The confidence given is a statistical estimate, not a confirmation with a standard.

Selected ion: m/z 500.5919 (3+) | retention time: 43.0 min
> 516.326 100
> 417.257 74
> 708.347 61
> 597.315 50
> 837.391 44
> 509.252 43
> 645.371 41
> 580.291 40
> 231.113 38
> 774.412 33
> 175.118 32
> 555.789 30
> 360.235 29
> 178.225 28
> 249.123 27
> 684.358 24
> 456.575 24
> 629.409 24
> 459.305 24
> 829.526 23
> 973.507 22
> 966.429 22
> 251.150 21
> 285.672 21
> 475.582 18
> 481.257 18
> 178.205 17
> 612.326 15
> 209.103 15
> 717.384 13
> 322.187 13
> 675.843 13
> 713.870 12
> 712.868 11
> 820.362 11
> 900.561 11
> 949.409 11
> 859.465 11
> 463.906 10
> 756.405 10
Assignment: EFLHAQEEVK[GG]R
P(correct): 99%
Elemental formula: C65H102N20O21
Theoretical neutral mass: 1498.7528 Da
Precursor error: +0.7 ppm
Protein's organism: Homo sapiens
Observed mass: 1498.754 Da
Order taken from the database: E1-F2, A5-Q6
Explained peaks:
mz,ion
516.326,y3
417.257,y2
708.347,b6-H2O
837.391,b7-H2O
509.252,b4-H2O
645.371,y4
580.291,b5-H2O
774.412,y5
175.118,y1
555.789,y8^2
249.123,a2
973.507,y7
966.429,b8-H2O
251.150,int(LH)
612.326,y9^2
209.103,int(HA)
322.187,int(LHA)
756.405,y5-H2O

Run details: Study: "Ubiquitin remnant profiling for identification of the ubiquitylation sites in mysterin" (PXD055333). The sample is from Homo sapiens. Recorded for this sample: strain: HEK293T; material: cells; genotype: mysterin wild type overexpression; extract: K-ε-GG ubiquitin remnant peptide enrichment. The protease used was trypsin. Instrument and fragmentation method: Orbitrap Fusion Lumos, HCD.